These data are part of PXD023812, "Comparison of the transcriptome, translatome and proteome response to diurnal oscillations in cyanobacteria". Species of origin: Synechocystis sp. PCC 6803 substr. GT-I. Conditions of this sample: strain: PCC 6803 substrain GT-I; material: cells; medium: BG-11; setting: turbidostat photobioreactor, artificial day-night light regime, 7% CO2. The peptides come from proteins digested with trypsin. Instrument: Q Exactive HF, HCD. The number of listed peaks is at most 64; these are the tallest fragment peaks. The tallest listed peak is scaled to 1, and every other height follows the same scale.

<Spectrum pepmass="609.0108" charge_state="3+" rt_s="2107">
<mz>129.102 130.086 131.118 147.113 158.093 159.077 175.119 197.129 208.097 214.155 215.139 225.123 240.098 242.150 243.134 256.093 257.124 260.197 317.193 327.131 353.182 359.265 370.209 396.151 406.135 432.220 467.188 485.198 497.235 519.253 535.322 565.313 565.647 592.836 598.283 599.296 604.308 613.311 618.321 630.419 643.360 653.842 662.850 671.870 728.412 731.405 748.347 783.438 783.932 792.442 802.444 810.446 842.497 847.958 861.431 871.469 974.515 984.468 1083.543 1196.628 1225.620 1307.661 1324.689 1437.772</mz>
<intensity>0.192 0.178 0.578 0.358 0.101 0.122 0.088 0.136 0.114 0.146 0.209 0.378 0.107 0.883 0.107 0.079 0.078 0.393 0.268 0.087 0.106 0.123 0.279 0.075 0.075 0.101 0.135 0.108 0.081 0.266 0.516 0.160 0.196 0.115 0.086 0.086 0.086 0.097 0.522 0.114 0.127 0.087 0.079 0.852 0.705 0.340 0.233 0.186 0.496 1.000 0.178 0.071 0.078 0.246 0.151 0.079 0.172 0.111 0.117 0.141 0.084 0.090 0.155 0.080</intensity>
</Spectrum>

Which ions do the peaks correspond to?
147.113: y1 +K, 260.197: y2 +I, 359.265: y3 +V, 630.419: y6 +GTI, 842.497: y8 +PD, 535.322: y10^2 +AR, 592.836: y11^2 +D, 643.360: y12^2 +T, 671.870: y13^2 +G, 728.412: y14^2 +L, 792.442: y15^2 +Q, 242.150: b2 +LQ, 370.209: b3 +Q, 129.102: y1-H2O, 130.086: y1-NH3, 783.438: y15-H2O^2, 783.932: y15-NH3^2, 847.958: y16-NH3^2, 225.123: b2-NH3, 353.182: b3-NH3, 214.155: a2, 159.077: int GT, 197.129: int TI-H2O, 215.139: int TI, 257.124: int QQ

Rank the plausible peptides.
LQQLGTDARPDGTIVIK
Probability correct: 0.99
Other contenders: none close

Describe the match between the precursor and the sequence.
Error in ppm: 0.0 (calculated m/z 609.0108).

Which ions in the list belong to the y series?
y1, y2, y3, y6, y8, y10, y11, y12, y13, y14 and y15.

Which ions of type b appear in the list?
b2 and b3.

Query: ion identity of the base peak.
The identity of the m/z 792.442 peak is y15^2: the last 15 residues (QLGTDARPDGTIVIK), charge 2+.